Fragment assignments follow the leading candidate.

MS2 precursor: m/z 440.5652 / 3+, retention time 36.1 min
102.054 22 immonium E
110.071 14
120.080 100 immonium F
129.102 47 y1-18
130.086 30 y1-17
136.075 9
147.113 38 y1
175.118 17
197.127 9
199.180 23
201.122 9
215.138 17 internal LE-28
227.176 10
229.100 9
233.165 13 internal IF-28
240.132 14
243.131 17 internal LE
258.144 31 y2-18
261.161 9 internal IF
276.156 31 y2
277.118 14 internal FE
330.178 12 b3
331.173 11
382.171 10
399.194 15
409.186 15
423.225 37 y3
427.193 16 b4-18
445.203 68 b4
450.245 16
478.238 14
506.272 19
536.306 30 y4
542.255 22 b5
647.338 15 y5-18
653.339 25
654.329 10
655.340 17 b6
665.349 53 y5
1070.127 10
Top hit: KNSDPLEIFEK, firm, 99%
Molecular formula: C59H94N14O20
Mass error: -2.4 ppm
Explained intensity: 71%
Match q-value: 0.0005
Measured neutral mass: 1318.674 Da
Residues the ladder does not order: K1-S3

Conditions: For digestion, trypsin was used. Data were collected with HCD fragmentation on LTQ Orbitrap Velos.